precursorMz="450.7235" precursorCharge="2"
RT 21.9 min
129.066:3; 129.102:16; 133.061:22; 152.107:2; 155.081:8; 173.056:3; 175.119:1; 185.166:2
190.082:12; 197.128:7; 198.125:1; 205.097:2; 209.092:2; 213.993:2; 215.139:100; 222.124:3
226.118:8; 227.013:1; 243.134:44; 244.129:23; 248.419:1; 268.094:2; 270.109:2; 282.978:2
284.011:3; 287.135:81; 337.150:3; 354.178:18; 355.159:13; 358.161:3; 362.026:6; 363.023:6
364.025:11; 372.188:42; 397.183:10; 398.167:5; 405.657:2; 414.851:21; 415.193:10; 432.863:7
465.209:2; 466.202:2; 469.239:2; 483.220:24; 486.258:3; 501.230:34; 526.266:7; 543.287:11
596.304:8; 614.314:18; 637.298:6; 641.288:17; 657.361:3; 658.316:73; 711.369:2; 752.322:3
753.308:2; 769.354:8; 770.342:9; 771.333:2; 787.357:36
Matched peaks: 133.061 is y1 +N, 190.082 is y2 +G, 287.135 is y3 +P, 415.193 is y4 +Q, 543.287 is y5 +K, 658.316 is y6 +D, 787.357 is y7 +E, 243.134 is b2 +LE, 358.161 is b3 +D, 486.258 is b4 +K, 614.314 is b5 +Q, 711.369 is b6 +P, 173.056 is y2-NH3, 270.109 is y3-NH3, 397.183 is y4-H2O, 398.167 is y4-NH3, 526.266 is y5-NH3, 641.288 is y6-NH3, 769.354 is y7-H2O, 596.304 is b5-H2O, 215.139 is a2, 155.081 is PG internal, 198.125 is QP-CO internal, 226.118 is QP internal, 244.129 is DK internal, 372.188 is DKQ internal, 469.239 is DKQP internal, 501.230 is EDKQ internal
Best candidate: LEDKQPGN
Confidence in the match: confident
Modified residues: none
Explained intensity: 76%
Bonds covered: 7 of 7
From protein: CUB domain-containing protein 1 (CDCP1, Q9H5V8)
Residues: 297-304
Measured neutral mass: 899.432 Da

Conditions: The sample was obtained from Homo sapiens. Ions fragmented via HCD.